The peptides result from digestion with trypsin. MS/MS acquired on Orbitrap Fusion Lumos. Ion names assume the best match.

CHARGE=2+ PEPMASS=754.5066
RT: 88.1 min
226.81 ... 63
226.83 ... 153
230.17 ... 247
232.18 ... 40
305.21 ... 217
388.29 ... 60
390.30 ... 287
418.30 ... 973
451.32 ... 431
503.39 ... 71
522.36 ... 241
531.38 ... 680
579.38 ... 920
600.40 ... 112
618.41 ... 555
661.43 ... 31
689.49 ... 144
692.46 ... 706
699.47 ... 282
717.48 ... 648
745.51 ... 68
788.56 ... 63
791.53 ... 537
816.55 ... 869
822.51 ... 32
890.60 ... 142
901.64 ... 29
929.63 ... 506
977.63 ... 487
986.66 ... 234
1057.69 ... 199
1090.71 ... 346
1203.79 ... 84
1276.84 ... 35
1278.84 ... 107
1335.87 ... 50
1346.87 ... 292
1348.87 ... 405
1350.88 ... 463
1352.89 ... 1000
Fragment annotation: 305.21 tag ion | 390.30 a1 | 418.30 b1 | 451.32 y1 | 503.39 a2 | 522.36 y2 | 531.38 b2 | 579.38 y3 | 600.40 b3-H2O | 618.41 b3 | 689.49 a4 | 692.46 y4 | 699.47 b4-H2O | 717.48 b4 | 788.56 a5 | 791.53 y5 | 816.55 b5 | 890.60 y6 | 901.64 a6 | 929.63 b6 | 977.63 y7 | 986.66 b7 | 1057.69 b8 | 1090.71 y8
Likeliest peptide: (+304.21)-LISVVLGAK(+304.21) (confident)
Modifications: a TMTpro tag on the N-terminus and a TMTpro tag on K9
Elemental formula: C58[13C]14H128N12[15N]4O17
Calculated monoisotopic mass: 1506.9994 Da
Precursor error: -0.5 ppm
Matched intensity: 76%
Neutral mass: 1506.999 Da